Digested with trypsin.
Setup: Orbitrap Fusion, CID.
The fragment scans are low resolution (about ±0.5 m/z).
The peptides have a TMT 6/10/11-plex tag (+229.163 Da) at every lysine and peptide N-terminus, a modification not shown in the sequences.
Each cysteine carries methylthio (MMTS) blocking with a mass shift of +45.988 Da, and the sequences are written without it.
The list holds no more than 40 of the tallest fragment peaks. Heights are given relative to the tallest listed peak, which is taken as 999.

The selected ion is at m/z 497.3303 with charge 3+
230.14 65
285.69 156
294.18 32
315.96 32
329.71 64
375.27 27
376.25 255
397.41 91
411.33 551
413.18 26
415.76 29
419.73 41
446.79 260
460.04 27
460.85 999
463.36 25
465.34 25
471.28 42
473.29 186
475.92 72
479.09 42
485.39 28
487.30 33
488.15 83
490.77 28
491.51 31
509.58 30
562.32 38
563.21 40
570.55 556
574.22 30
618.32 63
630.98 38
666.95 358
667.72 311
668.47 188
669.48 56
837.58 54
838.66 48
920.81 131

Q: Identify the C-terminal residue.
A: K, that is, lysine.

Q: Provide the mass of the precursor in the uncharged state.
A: 1488.969 Da, the result of (m/z minus 1.00728) times 3.

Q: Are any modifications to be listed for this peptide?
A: No, there is none to report.

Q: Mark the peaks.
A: 376.25 is y1 +K | 473.29 is y2 +P | 570.55 is y3 +P | 285.69 is y3²⁺ | 411.33 is b3²⁺ +KAY | 920.81 is b4 +V | 460.85 is b4²⁺ | 509.58 is b5²⁺ +P | 491.51 is p-H2O³⁺

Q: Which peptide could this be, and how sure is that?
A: KAYVPPK [confident, 99%]

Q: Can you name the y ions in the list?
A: y1, y2 and y3.

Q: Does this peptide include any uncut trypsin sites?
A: After K1; 1 in total.

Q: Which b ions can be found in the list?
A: b3, b4 and b5.

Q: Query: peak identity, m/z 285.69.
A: It is y3²⁺ at m/z 285.69: the last 3 residues (PPK), charge 2+.